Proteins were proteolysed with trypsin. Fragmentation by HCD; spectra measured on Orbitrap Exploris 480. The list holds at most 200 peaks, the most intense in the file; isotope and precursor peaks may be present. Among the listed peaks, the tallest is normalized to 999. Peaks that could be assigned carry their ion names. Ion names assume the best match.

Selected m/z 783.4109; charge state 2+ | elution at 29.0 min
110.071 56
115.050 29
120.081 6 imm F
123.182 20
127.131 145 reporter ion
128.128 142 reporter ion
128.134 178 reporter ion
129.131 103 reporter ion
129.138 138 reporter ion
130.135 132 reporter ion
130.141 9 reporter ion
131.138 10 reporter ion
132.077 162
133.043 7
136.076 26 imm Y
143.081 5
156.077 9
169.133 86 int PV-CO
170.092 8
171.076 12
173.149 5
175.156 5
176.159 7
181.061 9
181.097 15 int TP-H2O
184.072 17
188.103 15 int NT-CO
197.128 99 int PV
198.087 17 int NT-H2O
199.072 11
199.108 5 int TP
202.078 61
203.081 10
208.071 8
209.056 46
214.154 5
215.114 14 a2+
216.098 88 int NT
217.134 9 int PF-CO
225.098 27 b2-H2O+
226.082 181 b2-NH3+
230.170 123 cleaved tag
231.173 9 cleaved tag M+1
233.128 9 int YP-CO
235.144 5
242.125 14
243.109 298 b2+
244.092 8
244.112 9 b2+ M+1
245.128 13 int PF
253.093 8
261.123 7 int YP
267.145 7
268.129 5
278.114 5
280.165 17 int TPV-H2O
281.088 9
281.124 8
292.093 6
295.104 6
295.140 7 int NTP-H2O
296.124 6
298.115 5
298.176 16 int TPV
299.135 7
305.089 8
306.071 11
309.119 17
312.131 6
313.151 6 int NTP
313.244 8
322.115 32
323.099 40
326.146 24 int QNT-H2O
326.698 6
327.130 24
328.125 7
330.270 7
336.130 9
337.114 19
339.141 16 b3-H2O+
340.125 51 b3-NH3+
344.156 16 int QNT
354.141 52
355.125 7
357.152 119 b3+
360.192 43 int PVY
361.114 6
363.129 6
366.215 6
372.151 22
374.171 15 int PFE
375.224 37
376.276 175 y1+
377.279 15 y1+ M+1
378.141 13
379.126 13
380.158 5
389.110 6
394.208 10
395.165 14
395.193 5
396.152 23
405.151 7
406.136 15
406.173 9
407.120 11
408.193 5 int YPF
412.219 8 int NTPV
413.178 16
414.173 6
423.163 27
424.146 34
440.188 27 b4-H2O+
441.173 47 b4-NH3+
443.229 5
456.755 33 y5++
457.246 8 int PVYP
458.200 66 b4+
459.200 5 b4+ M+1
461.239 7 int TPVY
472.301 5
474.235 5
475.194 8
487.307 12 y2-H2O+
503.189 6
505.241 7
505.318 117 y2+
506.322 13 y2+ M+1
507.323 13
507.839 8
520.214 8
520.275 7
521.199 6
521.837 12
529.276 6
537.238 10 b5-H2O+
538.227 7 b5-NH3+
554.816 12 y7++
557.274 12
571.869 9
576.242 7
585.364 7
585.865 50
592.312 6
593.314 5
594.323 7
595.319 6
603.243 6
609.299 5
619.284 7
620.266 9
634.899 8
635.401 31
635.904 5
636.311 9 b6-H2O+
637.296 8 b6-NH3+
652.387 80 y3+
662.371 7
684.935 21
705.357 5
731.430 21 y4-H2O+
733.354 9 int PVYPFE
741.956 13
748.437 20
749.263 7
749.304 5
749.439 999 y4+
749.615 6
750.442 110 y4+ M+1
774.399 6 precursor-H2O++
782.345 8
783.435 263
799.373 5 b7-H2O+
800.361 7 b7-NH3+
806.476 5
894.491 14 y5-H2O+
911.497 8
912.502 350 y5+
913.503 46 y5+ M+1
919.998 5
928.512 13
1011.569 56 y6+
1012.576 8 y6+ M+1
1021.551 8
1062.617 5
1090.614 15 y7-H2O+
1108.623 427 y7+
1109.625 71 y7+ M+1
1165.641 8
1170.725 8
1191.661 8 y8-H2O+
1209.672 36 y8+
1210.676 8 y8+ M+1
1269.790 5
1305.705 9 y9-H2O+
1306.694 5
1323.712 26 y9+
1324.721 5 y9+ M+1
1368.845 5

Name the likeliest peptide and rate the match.
NQNTPVYPFEK[TMT6plex]
How sure: 99%

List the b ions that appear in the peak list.
b2, b3 and b4.

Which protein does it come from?
Anthranilate synthase component 1 (EG352_22440, A0A1Z3VY22, Chryseobacterium indologenes), residues 186 to 196 (shared; other genes: 2).

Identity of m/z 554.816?
The signal at m/z 554.816 is annotated y7++: the last 7 residues (PVYPFEK), charge 2+.